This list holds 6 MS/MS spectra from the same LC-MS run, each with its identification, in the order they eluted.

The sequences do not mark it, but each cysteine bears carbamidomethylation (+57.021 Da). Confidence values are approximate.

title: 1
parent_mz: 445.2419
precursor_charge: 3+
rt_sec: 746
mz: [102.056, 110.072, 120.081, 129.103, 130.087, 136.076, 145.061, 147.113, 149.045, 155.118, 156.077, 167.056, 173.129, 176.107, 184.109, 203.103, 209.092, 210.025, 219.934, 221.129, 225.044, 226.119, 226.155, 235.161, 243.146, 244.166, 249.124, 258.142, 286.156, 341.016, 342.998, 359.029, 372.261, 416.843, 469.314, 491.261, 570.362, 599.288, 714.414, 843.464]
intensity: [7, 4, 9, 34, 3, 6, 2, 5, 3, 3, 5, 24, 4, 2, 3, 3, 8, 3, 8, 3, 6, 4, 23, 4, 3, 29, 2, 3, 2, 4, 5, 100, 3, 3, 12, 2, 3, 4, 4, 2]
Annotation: 147.11 -> y1 +K | 244.17 -> y2 +P | 372.26 -> y3 +K | 469.31 -> y4 +P | 235.16 -> y4++ | 570.36 -> y5 +T | 714.41 -> y7 +GS | 843.46 -> y8 +E | 243.15 -> b2 +NK | 491.26 -> b4 +FT | 129.10 -> y1-H2O | 130.09 -> y1-NH3 | 226.16 -> y2-H2O | 226.12 -> b2-NH3 | 102.06 -> Imm-E | 120.08 -> Imm-F
Putative peptide: NKFTEGSTPKPK
Confidence: almost certain
Not ruled out: none in contention
Measured neutral mass: 1332.704 Da

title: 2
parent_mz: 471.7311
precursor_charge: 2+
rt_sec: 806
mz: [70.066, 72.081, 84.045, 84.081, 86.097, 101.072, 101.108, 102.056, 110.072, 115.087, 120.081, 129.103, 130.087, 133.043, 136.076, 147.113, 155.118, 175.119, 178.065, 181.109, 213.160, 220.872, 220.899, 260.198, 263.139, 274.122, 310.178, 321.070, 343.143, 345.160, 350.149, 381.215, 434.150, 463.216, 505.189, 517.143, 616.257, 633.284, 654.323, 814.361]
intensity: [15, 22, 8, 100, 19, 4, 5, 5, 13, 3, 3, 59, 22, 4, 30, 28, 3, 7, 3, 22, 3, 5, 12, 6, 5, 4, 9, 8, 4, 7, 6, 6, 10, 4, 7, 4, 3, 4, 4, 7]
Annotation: 147.11 -> y1 +K | 310.18 -> y2 +Y | 381.22 -> y3 +A | 654.32 -> y5 +CL | 814.36 -> y6 +C | 633.28 -> b5 | 129.10 -> y1-H2O | 130.09 -> y1-NH3 | 616.26 -> b5-NH3 | 101.11 -> a1 | 463.22 -> precursor-NH3++ | 345.16 -> int. CLA | 434.15 -> int. CCL | 505.19 -> int. CCLA | 84.08 -> Imm-K-NH3 | 86.10 -> Imm-L/I | 133.04 -> Imm-C(cam) | 136.08 -> Imm-Y
Putative peptide: KCCLAYK
Confidence: almost certain
Not ruled out: none in contention
Measured neutral mass: 941.448 Da

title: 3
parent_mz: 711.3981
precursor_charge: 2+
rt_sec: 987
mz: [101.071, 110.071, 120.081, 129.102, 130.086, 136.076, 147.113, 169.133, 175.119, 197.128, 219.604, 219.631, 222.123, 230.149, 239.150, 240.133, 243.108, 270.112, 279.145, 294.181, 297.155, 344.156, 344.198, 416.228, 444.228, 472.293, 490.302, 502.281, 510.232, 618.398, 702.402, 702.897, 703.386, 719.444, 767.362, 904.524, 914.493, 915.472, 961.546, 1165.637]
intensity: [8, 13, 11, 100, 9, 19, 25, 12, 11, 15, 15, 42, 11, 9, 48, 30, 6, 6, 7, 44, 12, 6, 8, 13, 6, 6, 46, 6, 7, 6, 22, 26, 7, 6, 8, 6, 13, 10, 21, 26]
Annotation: 147.11 -> y1 +K | 294.18 -> y2 +F | 490.30 -> y4 +PV | 618.40 -> y5 +K | 719.44 -> y6 +T | 904.52 -> y8 +GQ | 961.55 -> y9 +G | 1165.64 -> y11 +GF | 129.10 -> y1-H2O | 130.09 -> y1-NH3 | 472.29 -> y4-H2O | 239.15 -> b2-H2O | 240.13 -> b2-NH3 | 297.16 -> b3-NH3 | 444.23 -> b4-NH3 | 279.15 -> b6-H2O++ | 915.47 -> b9-NH3 | 101.07 -> a1 | 169.13 -> int. PV-CO | 197.13 -> int. PV | 230.15 -> int. TK | 243.11 -> int. GGQ | 344.16 -> int. GGQT | 344.20 -> int. PVF | 120.08 -> Imm-F
Putative peptide: QKGFGGQTKPVFK
Confidence: almost certain
Not ruled out: none in contention
Measured neutral mass: 1420.782 Da

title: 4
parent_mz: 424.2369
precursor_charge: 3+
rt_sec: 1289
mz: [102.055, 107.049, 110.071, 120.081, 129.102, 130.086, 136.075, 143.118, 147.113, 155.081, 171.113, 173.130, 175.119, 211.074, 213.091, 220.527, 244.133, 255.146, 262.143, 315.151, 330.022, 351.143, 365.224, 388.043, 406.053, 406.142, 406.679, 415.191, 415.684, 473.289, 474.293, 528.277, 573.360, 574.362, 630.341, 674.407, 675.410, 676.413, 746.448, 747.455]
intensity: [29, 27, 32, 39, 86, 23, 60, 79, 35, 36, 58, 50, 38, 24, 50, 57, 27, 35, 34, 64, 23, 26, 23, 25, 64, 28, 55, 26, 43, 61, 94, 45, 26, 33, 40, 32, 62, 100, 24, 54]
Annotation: 147.11 -> y1 +K | 262.14 -> y2 +D | 630.34 -> y6 | 528.28 -> b5 | 129.10 -> y1-H2O | 130.09 -> y1-NH3 | 244.13 -> y2-H2O | 102.06 -> Imm-E
Putative peptide: KGVNEIPGLTDK
Confidence: highly likely
Not ruled out: none in contention
Measured neutral mass: 1269.689 Da

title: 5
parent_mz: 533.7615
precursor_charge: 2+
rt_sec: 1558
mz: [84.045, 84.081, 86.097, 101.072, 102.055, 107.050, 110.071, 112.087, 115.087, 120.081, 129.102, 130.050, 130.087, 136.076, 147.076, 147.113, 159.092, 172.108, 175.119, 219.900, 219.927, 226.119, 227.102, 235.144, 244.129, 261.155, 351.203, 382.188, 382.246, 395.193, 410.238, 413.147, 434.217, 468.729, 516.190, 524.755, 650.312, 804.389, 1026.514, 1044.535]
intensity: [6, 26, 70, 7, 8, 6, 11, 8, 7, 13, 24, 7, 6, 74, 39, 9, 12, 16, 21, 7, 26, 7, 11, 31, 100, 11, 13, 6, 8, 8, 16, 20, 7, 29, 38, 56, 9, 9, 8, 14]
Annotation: 147.11 -> y1 +K | 261.16 -> y2 +N | 804.39 -> y6 | 129.10 -> y1-H2O | 130.09 -> y1-NH3 | 244.13 -> y2-NH3 | 235.14 -> a2 | 524.76 -> precursor-H2O++ | 84.05 -> Imm-E-H2O | 84.08 -> Imm-K-NH3 | 86.10 -> Imm-L/I | 102.06 -> Imm-E | 136.08 -> Imm-Y | 159.09 -> Imm-W
Putative peptide: YVEDIWNK
Confidence: highly likely
Not ruled out: none in contention
Measured neutral mass: 1065.508 Da

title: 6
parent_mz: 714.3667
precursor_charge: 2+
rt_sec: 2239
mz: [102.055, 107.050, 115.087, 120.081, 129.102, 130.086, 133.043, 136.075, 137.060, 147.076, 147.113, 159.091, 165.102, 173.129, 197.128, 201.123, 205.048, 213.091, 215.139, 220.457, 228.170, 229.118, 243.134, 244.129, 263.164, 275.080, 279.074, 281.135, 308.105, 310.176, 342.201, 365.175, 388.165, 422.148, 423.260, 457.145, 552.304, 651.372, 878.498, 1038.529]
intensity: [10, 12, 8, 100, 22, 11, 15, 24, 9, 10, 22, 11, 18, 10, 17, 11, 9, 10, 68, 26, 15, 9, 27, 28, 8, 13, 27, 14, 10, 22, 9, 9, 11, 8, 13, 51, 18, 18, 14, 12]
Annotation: 147.11 -> y1 +K | 310.18 -> y2 +Y | 423.26 -> y3 +L | 552.30 -> y4 +E | 651.37 -> y5 +V | 878.50 -> y7 +NI | 1038.53 -> y8 +C | 243.13 -> b2 +EL | 129.10 -> y1-H2O | 130.09 -> y1-NH3 | 102.06 -> a1 | 215.14 -> a2 | 201.12 -> int. VE-CO | 229.12 -> int. VE | 275.08 -> int. CN | 308.11 -> int. FC | 342.20 -> int. IVE | 388.17 -> int. CNI | 422.15 -> int. FCN | 120.08 -> Imm-F | 133.04 -> Imm-C(cam) | 136.08 -> Imm-Y
Putative peptide: ELFCNIVELYK
Confidence: almost certain
Not ruled out: none in contention
Measured neutral mass: 1426.719 Da

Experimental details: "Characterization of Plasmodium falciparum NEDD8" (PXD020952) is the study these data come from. Sample: Plasmodium falciparum D10. The study characterises the NEDD8 homolog of the malaria parasite Plasmodium falciparum and asks which parasite proteins it is conjugated to. Parasites expressing HA-tagged PfNEDD8 and wild type parasites were lysed and immunoprecipitated with anti-HA antibodies, and the eluates were analysed by LC-MS/MS, with the wild type immunoprecipitate serving as the non-specific control. Sample details: strain: D10; material: asexual erythrocytic stage parasites (saponin-isolated); genotype: expressing HA-tagged PfNEDD8; treatment: anti-HA immunoprecipitation; medium: RPMI1640-albumax in human erythrocytes; time: asynchronous culture; extract: anti-HA immunoprecipitate, in-gel trypsin digest. Proteins were cut into peptides with trypsin. Instrument: Q Exactive HF (fragmentation by HCD).